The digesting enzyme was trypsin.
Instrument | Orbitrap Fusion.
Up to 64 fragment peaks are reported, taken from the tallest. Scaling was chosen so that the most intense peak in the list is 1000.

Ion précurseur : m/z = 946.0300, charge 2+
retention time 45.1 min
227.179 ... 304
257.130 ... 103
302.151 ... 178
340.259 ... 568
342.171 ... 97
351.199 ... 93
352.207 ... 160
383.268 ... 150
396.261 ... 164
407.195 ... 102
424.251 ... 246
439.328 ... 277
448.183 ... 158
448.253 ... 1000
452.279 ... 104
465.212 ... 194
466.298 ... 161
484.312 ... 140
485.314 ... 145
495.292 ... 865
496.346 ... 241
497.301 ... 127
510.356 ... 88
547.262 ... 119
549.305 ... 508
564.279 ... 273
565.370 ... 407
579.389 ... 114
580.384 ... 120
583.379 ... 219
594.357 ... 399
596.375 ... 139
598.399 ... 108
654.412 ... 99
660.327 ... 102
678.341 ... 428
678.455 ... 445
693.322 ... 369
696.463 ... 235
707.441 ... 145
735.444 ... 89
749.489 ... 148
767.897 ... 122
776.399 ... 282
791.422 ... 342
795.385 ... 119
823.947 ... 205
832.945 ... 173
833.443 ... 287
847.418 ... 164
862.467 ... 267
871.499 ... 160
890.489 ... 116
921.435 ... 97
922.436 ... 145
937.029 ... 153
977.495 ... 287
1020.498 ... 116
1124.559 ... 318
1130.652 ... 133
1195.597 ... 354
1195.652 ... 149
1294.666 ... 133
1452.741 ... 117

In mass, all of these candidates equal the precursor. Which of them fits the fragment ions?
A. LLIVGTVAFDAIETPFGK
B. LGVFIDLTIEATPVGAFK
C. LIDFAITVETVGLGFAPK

Answer: A
Matches among the b and y ions: 18 for A, 0 for B and 2 for C.

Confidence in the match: 99%
Labelled peaks: y4 at 448.25, b3 at 340.26, y5 at 549.31, b7-18 at 678.46, y6 at 678.34, y11 at 1195.60, y7 at 791.42, y10 at 1124.56, b2 at 227.18, y16(2+) iso1 at 833.44, y9 at 977.50, y15(2+) at 776.40, b4 at 439.33, y8 at 862.47, b5 at 496.35, b7 at 696.46, y16-18(2+) at 823.95, internal PFG at 302.15, y16(2+) at 832.95, precursor-18(2+) at 937.03, b8-18 at 749.49, y12 at 1294.67, y15-17(2+) at 767.90, y14 at 1452.74, b6-18 at 579.39, y6-18 at 660.33, y3 at 351.20